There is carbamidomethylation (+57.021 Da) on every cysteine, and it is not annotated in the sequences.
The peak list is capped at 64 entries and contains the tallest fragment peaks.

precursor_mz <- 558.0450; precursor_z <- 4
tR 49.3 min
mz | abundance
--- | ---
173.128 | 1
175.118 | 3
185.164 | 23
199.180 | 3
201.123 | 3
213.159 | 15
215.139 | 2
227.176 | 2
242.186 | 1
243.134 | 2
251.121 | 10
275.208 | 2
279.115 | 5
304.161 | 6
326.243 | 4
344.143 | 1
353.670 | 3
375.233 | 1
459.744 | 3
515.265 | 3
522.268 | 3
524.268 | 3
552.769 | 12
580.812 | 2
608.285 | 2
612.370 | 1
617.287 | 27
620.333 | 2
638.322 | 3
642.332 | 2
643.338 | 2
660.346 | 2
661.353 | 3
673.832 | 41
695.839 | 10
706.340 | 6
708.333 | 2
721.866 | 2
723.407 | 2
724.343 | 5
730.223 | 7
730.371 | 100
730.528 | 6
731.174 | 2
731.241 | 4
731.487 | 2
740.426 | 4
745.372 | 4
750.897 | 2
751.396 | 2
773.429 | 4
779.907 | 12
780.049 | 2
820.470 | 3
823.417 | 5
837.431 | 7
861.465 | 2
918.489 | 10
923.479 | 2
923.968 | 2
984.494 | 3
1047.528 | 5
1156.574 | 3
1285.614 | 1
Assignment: IKLEQQVDDLEGSLEQEKK
Confidence: 90%
Modifications: none; Molecular formula: C95H161N25O36; Theoretical neutral mass: 2228.1536 Da; Intensity explained: 14%; Backbone bonds with an ion: 11 of 18; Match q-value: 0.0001; Precursor neutral mass: 2228.151 Da; Order not shown by the fragments: I1-K2, L3-Q5, S13-L14, E15-E17
Peak annotations: {"275.208": "y2", "661.353": "y5", "861.465": "y7", "918.489": "y8", "459.744": "y8^2+", "1047.528": "y9", "524.268": "y9^2+", "580.812": "y10^2+", "638.322": "y11^2+", "695.839": "y12^2+", "745.372": "y13^2+", "242.186": "b2", "612.370": "b5", "740.426": "b6", "643.338": "y5-H2O", "515.265": "y9-H2O^2+", "723.407": "b6-NH3"}

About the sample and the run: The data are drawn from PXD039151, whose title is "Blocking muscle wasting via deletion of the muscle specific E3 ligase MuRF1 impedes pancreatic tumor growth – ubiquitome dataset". The origin of the sample is Mus musculus. Experimental condition: material: tibialis anterior muscle (pooled); extract: diGly (K-ε-GG) ubiquitin remnant peptide enrichment. Enzymatic digestion was performed using trypsin. Instrument: Orbitrap Fusion Lumos (fragmentation by HCD).